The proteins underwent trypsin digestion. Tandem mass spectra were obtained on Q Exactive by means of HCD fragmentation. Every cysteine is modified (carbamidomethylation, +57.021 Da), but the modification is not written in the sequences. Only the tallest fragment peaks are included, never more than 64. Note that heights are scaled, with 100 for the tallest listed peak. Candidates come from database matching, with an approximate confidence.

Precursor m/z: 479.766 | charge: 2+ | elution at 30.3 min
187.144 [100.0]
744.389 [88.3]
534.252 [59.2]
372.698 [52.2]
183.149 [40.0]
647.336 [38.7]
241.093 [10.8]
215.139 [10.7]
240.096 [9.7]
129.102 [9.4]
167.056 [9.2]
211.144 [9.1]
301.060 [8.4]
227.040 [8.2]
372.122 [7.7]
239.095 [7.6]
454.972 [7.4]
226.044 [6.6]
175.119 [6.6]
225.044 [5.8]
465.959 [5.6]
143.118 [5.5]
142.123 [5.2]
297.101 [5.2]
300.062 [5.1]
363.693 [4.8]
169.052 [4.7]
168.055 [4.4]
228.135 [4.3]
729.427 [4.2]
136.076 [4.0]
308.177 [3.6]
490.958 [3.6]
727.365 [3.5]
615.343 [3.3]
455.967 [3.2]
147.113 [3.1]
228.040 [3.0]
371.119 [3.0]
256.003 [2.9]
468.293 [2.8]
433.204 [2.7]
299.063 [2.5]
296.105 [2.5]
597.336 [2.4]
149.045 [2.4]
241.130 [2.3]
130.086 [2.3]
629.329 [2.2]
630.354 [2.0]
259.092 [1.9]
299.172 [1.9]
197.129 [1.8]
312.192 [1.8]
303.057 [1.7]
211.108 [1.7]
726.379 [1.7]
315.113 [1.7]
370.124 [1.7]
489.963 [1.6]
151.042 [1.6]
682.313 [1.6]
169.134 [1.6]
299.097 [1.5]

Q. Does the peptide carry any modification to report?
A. No.

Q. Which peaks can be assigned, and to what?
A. y3 (433.204) | y4 (534.252) | y5 (647.336) | y6 (744.389) | y6²⁺ (372.698) | b2 (215.139) | b3 (312.192) | y2-H2O (259.092) | y5-H2O (629.329) | y6-H2O (726.379) | y6-NH3 (727.365) | y6-H2O²⁺ (363.693) | b2-H2O (197.129) | a2 (187.144) | internal IP-CO (183.149) | internal IP (211.144) | internal PITR (468.293) | internal PITRE (597.336)

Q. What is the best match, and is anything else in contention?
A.
  TIPITREE (prob. 0.95)

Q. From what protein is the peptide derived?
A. Alpha-crystallin B chain (CRYAB, P02511), residues 158 to 165.

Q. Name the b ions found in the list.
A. b2 and b3.